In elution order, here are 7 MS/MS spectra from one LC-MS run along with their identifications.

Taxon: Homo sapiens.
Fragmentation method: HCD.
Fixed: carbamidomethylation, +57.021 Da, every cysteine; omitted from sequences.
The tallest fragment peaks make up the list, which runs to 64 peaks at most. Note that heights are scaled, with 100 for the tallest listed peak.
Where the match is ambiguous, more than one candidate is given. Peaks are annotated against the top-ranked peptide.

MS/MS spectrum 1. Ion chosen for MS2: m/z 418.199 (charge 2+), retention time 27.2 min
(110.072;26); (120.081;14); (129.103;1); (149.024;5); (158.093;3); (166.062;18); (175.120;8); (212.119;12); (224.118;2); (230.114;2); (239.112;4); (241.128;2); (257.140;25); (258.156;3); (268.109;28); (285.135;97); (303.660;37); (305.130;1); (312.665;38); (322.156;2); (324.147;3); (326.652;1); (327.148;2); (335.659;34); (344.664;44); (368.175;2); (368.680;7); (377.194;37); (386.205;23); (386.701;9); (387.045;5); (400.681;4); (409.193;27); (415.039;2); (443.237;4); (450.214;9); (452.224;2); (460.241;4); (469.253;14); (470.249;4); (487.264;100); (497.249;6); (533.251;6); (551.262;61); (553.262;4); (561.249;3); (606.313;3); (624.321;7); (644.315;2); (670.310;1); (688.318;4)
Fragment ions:
y4-64	487.26
b2	285.14
y4	551.26
y5^2+	344.66
y5-64^2+	312.67
y5-18^2+	335.66
prec-18^2+	409.19
imm H	110.07
a2	257.14
imm F	120.08
y3	450.21
y1	175.12
y5-64	624.32
y4-18	533.25
y5	688.32
y2-64	258.16
y1-17	158.09
int. TQ	230.11
y2	322.16
b3-18	368.18
y2-17	305.13
y5-18	670.31
Best match: FHTQM[Oxidation]R (99%)
Order not fixed by the main ion series: none

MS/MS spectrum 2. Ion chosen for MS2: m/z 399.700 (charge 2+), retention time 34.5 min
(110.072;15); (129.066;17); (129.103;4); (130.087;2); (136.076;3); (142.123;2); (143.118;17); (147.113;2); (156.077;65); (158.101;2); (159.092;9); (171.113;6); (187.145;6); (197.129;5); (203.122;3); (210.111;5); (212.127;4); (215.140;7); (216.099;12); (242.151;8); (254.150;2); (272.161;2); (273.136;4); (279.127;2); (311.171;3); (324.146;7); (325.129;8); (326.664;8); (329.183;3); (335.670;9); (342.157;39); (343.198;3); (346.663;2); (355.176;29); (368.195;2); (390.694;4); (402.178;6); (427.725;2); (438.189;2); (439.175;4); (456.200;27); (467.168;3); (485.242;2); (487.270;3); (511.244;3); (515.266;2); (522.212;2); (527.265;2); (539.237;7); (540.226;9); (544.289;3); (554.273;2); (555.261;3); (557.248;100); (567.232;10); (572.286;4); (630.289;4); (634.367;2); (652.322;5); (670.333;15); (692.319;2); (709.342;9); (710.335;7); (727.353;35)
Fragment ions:
y4	557.25
y1	156.08
y2	342.16
y6	727.35
y6-18^2+	355.18
y3	456.20
int. GL-28	143.12
b2	129.07
y5	670.33
imm H	110.07
int. TN	216.10
imm W	159.09
y5^2+	335.67
y6-18	709.34
y4-17	540.23
b3	242.15
y5-18^2+	326.66
y4-18	539.24
y2-18	324.15
int. LT	215.14
int. GL	171.11
int. TNW	402.18
int. LT-28	187.15
y5-18	652.32
int. LT-18	197.13
y3-17	439.18
prec-18^2+	390.69
int. LTN	329.18
b4	343.20
int. LTN-18	311.17
int. GLT	272.16
int. LTNW	515.27
y4^2+	279.13
y3-18	438.19
int. GLT-18	254.15
Best match: AGLTNWH (99%)
Order not fixed by the main ion series: none

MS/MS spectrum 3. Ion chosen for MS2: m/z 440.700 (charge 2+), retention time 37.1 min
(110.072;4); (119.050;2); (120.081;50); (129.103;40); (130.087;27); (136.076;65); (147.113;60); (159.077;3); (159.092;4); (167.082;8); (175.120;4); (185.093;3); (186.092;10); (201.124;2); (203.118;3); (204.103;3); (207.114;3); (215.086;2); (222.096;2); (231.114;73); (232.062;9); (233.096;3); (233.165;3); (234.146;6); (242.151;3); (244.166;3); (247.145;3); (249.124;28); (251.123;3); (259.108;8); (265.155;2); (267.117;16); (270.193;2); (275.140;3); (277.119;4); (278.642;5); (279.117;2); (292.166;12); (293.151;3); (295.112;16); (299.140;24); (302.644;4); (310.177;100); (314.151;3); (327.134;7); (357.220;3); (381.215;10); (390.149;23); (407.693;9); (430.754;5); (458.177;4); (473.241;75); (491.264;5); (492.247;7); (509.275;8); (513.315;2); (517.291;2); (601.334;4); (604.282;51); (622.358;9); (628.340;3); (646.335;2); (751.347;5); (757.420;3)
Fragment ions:
y2	310.18
y3	473.24
imm Y	136.08
y1	147.11
y4	604.28
imm F	120.08
y1-18	129.10
a2	249.12
y1-17	130.09
int. YY-28	299.14
b3-18	390.15
int. MY-28	267.12
int. MY	295.11
y2-18	292.17
b2-18	259.11
int. YY	327.13
y5	751.35
b2	277.12
int. MYY	458.18
y4^2+	302.64
int. FM-28	251.12
y2-17	293.15
int. FM	279.12
Best match: EFMYYK (99%)
Order not fixed by the main ion series: none

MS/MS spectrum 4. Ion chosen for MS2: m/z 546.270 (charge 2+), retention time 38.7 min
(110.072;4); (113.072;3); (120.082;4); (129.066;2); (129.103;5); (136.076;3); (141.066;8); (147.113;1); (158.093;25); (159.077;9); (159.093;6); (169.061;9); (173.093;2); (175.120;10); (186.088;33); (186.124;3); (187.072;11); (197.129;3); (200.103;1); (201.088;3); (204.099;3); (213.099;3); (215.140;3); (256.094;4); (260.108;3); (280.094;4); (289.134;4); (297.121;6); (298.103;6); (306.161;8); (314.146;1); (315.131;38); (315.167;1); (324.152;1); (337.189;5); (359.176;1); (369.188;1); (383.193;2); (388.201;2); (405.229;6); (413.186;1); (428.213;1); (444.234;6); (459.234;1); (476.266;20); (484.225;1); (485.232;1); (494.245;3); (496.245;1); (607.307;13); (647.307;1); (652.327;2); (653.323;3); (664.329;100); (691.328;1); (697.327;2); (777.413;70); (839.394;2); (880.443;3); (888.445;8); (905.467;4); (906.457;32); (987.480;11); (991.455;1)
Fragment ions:
y6	664.33
y7	777.41
b3	315.13
b2	186.09
y8	906.46
a2	158.09
y4	476.27
y5	607.31
y1	175.12
b2-17	169.06
y2	306.16
y3	405.23
b3-17	298.10
b3-18	297.12
y2-17	289.13
int. GMA	260.11
int. AQ[Deamidated]	201.09
int. AQ[Deamidated]-28	173.09
y3-17	388.20
b5	485.23
y6-17	647.31
b4	428.21
int. GMAV	359.18
y6-17^2+	324.15
Best match: NAQ[Deamidated]LGMAVMR (90%); or N[Deamidated]AQLGMAVMR (10%)
Order not fixed by the main ion series: N1-A2

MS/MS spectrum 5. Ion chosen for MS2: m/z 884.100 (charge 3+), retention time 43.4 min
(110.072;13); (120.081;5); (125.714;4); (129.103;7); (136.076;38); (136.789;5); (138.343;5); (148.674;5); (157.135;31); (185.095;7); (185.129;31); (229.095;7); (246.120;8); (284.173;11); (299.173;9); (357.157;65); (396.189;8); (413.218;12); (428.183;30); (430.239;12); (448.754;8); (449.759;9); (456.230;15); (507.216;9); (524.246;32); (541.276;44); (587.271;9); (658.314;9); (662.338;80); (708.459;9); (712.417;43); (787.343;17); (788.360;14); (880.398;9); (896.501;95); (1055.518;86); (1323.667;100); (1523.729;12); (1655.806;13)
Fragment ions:
y12	1323.67
y8	896.50
y19^2+	1055.52
y12^2+	662.34
b5	541.28
y6	712.42
b5-17	524.25
b2	185.13
a2	157.14
int. PMQV	456.23
imm H	110.07
b4	413.22
y2	284.17
int. PMQVM	587.27
b8-17	880.40
b3	299.17
y8^2+	448.75
b4-17	396.19
int. NN	229.10
y1-18	129.10
int. PS	185.10
imm F	120.08
Best match: ALNNQPMQVMAEPSNEPSPALFHK (90%)
Order not fixed by the main ion series: A1-L2, P6-E12, P13-E16, P17-S18, P19-F22, H23-K24

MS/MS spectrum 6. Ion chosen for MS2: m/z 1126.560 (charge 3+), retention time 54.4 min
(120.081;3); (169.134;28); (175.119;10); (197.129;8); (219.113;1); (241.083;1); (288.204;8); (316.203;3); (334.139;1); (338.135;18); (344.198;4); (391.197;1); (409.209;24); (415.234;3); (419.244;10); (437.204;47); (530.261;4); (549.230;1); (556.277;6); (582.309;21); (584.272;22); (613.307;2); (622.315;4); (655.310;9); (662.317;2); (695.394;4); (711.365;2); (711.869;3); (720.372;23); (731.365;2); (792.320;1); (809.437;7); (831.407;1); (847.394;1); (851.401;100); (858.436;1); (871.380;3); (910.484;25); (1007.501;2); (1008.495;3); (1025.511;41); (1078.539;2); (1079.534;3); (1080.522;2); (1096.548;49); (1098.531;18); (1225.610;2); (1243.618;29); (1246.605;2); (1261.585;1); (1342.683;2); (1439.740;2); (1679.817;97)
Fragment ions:
y14-17	1679.82
y9	1096.55
y8	1025.51
y10	1243.62
int. PV-28	169.13
y7	910.48
y12^2+	720.37
y4	582.31
y1	175.12
y3	419.24
y2	288.20
int. PV	197.13
y6	809.44
int. PVFAD	530.26
y5	695.39
int. PVF	344.20
y10^2+	622.32
imm F	120.08
int. PVFA	415.23
y9-18 13C	1079.53
y12-18^2+ 13C	711.87
y9-18	1078.54
y12-18^2+	711.37
y12	1439.74
y10-18	1225.61
y8-18	1007.50
y10-18^2+	613.31
y11	1342.68
int. NIY	391.20
int. FA	219.11
int. FAD	334.14
Best match: HEVVKLCRECLEKQEPVFADTNIYMLR (90%)
Order not fixed by the main ion series: H1-E15

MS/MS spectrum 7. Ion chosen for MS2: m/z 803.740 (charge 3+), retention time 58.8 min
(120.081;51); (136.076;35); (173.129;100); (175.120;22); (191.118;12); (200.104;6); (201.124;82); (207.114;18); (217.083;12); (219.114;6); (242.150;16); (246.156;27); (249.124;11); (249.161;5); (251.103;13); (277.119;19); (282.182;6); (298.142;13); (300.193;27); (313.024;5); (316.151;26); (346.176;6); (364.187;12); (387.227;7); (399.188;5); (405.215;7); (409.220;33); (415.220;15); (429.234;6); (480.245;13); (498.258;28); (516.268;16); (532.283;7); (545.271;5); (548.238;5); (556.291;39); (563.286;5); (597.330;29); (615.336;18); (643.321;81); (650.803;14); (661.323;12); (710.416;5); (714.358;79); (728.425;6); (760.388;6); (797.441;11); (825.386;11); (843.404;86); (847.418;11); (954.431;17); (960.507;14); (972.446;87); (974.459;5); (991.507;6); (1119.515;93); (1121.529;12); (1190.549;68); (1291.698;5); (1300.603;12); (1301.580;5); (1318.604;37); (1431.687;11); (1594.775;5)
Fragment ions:
a2	173.13
y9	1119.52
y8	972.45
y7	843.40
b2	201.12
y5	643.32
y6	714.36
y10	1190.55
imm F	120.08
y4	556.29
y11	1318.60
imm Y	136.08
y3	409.22
b6-18	597.33
b5-18	498.26
y2	246.16
b3	300.19
int. VSE	316.15
y1	175.12
int. FE	277.12
b6	615.34
y8-18	954.43
int. LQ	242.15
b5	516.27
int. VSEV	415.22
b9-18	960.51
y11-18^2+	650.80
int. VSE-18	298.14
int. SY	251.10
int. AF-28	191.12
y11-18	1300.60
int. SE	217.08
int. LSY	364.19
y7-18	825.39
y12	1431.69
int. FE-28	249.12
b8-18	797.44
int. YLQ	405.22
b4	387.23
int. IVSE	429.23
int. LSY-18	346.18
b7	728.43
b3-18	282.18
int. AF	219.11
int. QA	200.10
y11-17	1301.58
y13	1594.78
b7-18	710.42
Best match: SIVSEVLSYLQAFEEASFYAR (99%)
Order not fixed by the main ion series: S1-I2